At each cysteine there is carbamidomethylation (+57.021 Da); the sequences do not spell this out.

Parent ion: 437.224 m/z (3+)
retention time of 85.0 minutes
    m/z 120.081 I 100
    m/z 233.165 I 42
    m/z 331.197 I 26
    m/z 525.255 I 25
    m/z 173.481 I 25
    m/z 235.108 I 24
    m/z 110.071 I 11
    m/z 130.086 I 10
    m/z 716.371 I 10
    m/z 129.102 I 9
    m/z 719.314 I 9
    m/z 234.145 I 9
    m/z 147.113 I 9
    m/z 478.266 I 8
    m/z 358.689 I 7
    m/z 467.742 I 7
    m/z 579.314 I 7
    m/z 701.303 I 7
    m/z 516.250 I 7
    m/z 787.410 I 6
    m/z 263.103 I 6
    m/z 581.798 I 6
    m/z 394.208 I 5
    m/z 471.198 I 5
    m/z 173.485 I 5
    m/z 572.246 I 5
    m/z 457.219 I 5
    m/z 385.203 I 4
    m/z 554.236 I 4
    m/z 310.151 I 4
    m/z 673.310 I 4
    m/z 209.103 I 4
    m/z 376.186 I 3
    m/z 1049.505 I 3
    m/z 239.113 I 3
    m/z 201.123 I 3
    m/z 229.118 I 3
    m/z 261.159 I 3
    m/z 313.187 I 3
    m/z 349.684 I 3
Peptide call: FIDFAHTFPSK
P(correct): 99%
Chemical formula: C64H88N14O16 | Monoisotopic mass: 1308.6503 Da | Bond coverage: 10 of 10 | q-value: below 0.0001 | Observed mass: 1308.650 Da | Residues the ladder does not order: none
Marked peaks:
imm(H)	110.07
imm(F)	120.08
y1-H2O	129.10
y1-NH3	130.09
y1	147.11
internal ID-CO	201.12
internal AH	209.10
internal ID	229.12
a2	233.17
y2	234.15
internal DF-CO	235.11
internal HT	239.11
b2	261.16
internal DF	263.10
internal AHT	310.15
y3-H2O	313.19
y3	331.20
y6-H2O++	349.68
y6++	358.69
b3	376.19
y7-H2O++	385.20
y7++	394.21
internal FAHT	457.22
y8++	467.74
internal DFAH	471.20
y4	478.27
y9-H2O++	516.25
y9++	525.26
y5	579.31
y10++	581.80
y6	716.37
y7	787.41
y9	1049.51

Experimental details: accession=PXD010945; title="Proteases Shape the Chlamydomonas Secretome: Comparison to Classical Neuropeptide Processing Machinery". Sampled organism(s): Chlamydomonas reinhardtii. Conditions of this sample: material: soluble secretome of mating gametes; extract: SDS-PAGE gel slice, tryptic digest. Proteolysis was carried out with trypsin. Acquired on Orbitrap Fusion with HCD.